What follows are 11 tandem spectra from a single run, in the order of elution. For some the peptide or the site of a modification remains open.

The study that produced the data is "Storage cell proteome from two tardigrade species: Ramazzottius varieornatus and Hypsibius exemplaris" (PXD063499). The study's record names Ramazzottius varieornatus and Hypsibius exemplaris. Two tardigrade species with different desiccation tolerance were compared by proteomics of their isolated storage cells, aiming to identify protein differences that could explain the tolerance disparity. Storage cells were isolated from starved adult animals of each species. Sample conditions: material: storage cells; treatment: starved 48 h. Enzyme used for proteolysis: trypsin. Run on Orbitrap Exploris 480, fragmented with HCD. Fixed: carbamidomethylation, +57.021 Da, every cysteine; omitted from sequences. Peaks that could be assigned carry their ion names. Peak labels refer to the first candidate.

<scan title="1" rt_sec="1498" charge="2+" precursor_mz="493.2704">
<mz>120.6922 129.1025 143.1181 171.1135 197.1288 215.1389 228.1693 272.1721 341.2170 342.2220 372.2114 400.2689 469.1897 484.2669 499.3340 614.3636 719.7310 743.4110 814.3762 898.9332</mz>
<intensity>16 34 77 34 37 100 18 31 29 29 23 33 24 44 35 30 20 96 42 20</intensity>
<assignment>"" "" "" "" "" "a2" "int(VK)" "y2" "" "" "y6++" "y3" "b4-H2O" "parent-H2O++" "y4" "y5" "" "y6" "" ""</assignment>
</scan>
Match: EIEDVKPR
Match confidence: probable, 95%
Monoisotopic mass: 984.5240 Da; Error: +2.3 ppm; Share of listed intensity explained: 56%; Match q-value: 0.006; Species: Hypsibius exemplaris; Residues whose order the peaks leave open: E1-I2, P7-R8

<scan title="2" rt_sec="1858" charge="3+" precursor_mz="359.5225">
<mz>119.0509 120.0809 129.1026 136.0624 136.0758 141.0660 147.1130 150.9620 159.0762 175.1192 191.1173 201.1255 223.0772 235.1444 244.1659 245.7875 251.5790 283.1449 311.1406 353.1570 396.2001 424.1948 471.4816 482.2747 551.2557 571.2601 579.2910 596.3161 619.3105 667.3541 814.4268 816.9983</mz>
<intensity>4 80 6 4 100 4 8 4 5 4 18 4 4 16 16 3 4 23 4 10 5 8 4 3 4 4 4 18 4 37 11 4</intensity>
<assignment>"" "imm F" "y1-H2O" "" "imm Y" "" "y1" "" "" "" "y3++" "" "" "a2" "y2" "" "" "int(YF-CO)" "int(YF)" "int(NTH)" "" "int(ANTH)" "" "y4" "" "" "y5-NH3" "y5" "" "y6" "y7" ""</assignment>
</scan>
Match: VYFANTHPK
Match confidence: confident, 99%
Monoisotopic mass: 1075.5451 Da; Error: +0.5 ppm; Share of listed intensity explained: 85%; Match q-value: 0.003; Residues whose order the peaks leave open: V1-Y2

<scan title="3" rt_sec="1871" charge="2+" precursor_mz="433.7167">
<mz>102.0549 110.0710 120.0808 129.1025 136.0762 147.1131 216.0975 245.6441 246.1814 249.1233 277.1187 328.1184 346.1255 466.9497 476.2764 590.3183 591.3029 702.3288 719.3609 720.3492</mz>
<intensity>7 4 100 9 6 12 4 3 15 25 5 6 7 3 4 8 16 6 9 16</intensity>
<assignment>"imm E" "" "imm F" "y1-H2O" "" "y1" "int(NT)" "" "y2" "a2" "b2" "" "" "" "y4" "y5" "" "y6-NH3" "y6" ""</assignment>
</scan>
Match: FENTEVK
Match confidence: probable, 90%
Monoisotopic mass: 865.4181 Da; Error: +0.8 ppm; Share of listed intensity explained: 76%; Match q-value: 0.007; Species: Hypsibius exemplaris; Residues whose order the peaks leave open: T4-E5

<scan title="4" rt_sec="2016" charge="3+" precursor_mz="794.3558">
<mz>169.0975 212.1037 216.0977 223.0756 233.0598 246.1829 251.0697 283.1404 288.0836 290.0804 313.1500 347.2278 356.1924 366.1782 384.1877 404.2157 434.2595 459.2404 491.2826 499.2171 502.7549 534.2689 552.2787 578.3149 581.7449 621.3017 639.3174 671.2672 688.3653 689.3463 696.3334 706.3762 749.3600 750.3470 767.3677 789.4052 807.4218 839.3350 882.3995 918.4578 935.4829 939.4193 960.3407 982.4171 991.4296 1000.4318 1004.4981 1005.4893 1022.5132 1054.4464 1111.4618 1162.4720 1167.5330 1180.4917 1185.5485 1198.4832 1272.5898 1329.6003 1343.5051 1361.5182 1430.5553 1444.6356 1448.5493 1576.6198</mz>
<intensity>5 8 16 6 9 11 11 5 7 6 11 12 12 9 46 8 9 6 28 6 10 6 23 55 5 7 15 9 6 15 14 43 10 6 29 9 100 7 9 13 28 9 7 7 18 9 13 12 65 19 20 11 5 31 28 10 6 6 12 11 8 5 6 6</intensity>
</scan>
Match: no confident match

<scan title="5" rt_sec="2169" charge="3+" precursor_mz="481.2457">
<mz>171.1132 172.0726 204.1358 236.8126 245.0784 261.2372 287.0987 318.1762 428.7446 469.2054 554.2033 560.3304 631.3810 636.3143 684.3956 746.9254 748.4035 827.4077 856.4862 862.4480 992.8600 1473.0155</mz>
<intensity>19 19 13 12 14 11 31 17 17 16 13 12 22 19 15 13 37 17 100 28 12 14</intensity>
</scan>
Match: no peptide assigned

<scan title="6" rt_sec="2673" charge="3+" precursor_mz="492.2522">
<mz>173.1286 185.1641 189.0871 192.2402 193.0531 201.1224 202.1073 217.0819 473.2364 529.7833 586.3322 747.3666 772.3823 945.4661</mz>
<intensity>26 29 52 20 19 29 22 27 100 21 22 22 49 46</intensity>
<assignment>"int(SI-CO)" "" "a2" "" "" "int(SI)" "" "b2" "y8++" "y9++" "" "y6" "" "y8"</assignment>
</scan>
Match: SESILPTAEDREK
Match confidence: probable, 90%
Monoisotopic mass: 1473.7311 Da; Error: +2.5 ppm; Share of listed intensity explained: 67%; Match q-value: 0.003; Species: Hypsibius exemplaris; Residues whose order the peaks leave open: S1-E2, S3-I4, P6-T7, A8-K13

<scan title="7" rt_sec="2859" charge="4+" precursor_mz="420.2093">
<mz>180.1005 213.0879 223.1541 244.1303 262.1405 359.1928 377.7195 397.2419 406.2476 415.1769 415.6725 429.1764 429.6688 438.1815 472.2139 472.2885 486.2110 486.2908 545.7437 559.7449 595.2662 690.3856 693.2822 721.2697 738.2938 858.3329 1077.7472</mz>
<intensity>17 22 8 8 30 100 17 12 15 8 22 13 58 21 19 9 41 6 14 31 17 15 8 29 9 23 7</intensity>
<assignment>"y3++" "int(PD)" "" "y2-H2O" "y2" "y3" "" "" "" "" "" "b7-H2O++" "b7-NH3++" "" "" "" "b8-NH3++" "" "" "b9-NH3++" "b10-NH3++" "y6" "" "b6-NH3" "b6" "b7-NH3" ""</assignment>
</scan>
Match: QGDHYHHIFAIPDK
Match confidence: possible, 60%
Alternative assignments: QGDHYHHIFALPDK - unlikely, 30%

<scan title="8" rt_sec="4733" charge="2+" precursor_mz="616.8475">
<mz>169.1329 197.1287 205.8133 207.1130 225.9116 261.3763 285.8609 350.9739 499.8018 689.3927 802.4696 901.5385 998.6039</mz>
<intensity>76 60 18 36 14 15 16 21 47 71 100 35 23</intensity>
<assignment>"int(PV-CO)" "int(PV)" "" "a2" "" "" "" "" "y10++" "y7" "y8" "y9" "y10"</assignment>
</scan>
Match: FSPVIGTDGVIK
Match confidence: probable, 90%
Monoisotopic mass: 1231.6812 Da; Error: -0.6 ppm; Share of listed intensity explained: 84%; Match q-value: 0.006; Species: Hypsibius exemplaris; Residues whose order the peaks leave open: F1-S2, G6-K12

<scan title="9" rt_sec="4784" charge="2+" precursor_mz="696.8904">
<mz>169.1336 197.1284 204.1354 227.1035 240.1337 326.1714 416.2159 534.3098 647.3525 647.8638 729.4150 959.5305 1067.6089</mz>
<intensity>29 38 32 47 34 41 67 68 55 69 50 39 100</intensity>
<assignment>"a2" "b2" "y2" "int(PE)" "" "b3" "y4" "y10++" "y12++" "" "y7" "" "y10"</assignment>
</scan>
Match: VPEPIQVTLPDGK
Match confidence: probable, 95%
Monoisotopic mass: 1391.7660 Da; Error: +0.2 ppm; Share of listed intensity explained: 79%; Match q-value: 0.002; Species: Hypsibius exemplaris; Residues whose order the peaks leave open: P4-Q6, V7-L9, P10-D11, G12-K13

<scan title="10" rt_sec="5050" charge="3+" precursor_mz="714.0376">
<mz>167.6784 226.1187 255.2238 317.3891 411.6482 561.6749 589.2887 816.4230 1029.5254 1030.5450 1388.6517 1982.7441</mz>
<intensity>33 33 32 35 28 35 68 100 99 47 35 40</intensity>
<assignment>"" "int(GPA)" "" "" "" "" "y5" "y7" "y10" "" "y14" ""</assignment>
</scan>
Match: ATQGPALIGSSQGGVNIEDVAR
Match confidence: possible, 60%
Alternative assignments: other - possible, 40%

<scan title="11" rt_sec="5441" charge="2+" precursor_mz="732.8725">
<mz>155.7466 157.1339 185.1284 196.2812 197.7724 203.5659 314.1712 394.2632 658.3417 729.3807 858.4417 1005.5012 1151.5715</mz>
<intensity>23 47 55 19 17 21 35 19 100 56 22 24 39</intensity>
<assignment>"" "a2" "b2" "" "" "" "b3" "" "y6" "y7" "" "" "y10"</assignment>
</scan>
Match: ALEFFQAPADVEK
Match confidence: probable, 90%
Monoisotopic mass: 1463.7296 Da; Error: +0.5 ppm; Share of listed intensity explained: 70%; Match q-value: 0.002; Species: Hypsibius exemplaris; Residues whose order the peaks leave open: A1-L2, F4-Q6, P8-K13